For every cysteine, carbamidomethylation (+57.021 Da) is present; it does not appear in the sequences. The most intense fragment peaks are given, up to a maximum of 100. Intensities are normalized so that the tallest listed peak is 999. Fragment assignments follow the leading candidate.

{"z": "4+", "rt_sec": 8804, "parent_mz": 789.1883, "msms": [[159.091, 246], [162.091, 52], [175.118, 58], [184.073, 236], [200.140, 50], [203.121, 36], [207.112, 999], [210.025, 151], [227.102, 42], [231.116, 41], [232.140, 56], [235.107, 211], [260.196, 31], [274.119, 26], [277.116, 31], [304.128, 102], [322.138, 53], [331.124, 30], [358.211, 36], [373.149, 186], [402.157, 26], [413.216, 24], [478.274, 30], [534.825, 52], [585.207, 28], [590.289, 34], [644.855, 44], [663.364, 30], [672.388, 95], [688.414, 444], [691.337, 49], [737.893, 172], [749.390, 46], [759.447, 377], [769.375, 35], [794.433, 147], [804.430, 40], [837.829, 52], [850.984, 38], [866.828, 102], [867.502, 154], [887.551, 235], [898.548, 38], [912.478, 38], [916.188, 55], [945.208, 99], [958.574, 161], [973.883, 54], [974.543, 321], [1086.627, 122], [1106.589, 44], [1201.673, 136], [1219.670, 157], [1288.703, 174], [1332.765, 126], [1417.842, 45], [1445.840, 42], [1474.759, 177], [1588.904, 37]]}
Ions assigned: 175.118 -> y1 +R; 232.140 -> y2 +G; 478.274 -> y4 +FV; 688.414 -> y6 +PL; 759.447 -> y7 +A; 887.551 -> y8 +K; 958.574 -> y9 +A; 1086.627 -> y10 +Q; 1201.673 -> y11 +D; 1288.703 -> y12 +S; 644.855 -> y12^2; 1474.759 -> y13 +W; 737.893 -> y13^2; 794.433 -> y14^2 +L; 850.984 -> y15^2 +I; 837.829 -> y22^3; 866.828 -> y23^3 +S; 973.883 -> y26^3 +SSF; 235.107 -> b2 +SF; 322.138 -> b3 +S; 304.128 -> b3-H2O; 207.112 -> a2; 200.140 -> int. AK; 274.119 -> int. WS; 331.124 -> int. SDQ; 358.211 -> int. PFL; 159.091 -> immonium W
Ranking: {"SFSSFSALRPFLIILWSDQAKAPLFVGR": 0.99}
Chemical formula: C151H229N37O37; Calculated mass: 3152.7175 Da; Mass error: +2.1 ppm; Protein: Plasma protease C1 inhibitor isoform X1 (LOC106609962, A0ABM3F5N5); Neutral mass: 3152.724 Da; Residues whose order the peaks leave open: S1-F2, S4-F5, A7-I13, P23-L24, F25-V26

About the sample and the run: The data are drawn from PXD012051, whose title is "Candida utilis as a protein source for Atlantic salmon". The sample under study is from Salmo salar. Plasma diluted to 40 µg protein, in-solution trypsin digestion, ZipTip C18 cleanup; nanoLC on 50 cm Acclaim PepMap C18 coupled to Q Exactive, DDA top-10 HCD, label-free MS1 quantification with MaxQuant. Conditions of this sample: material: blood plasma. The peptides result from digestion with trypsin. Tandem mass spectra were obtained on Q Exactive.